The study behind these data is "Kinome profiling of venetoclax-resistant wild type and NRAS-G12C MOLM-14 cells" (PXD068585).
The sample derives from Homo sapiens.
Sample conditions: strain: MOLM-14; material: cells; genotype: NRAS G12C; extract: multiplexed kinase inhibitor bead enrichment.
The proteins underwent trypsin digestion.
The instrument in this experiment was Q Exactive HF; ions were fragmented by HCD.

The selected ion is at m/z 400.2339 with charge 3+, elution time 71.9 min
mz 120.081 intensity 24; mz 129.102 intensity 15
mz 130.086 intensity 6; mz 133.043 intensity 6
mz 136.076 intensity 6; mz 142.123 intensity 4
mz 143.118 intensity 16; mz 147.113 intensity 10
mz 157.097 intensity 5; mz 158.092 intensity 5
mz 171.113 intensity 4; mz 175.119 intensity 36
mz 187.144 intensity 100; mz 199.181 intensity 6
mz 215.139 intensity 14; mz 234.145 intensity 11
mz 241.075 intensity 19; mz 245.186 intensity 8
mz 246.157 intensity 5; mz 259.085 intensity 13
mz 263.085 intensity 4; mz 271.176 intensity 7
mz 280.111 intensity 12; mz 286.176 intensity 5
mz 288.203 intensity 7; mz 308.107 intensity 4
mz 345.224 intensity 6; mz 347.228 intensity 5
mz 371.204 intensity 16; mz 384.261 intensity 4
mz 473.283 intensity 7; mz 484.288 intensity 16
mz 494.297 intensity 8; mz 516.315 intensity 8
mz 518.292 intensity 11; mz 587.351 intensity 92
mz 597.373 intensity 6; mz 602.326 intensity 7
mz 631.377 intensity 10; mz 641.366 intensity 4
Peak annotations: 120.081: b2-NH3++, 158.092: y1-NH3, 175.119: y1, 246.157: y2, 345.224: y3, 371.204: b3, 473.283: y4, 484.288: b4, 597.373: b5, 602.326: y5
Top hit: RVDLLEQVAR
Assignment confidence: confident, 99%
Modifications: none
Calculated monoisotopic mass: 1197.6830 Da
Precursor error: -2.6 ppm
Intensity explained: 23%
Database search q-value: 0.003
From protein: Nesprin-3 (SYNE3, Q6ZMZ3)
Position in protein: 211-220
Organism: Homo sapiens
Observed mass: 1197.680 Da
Order not shown by the fragments: R1-D3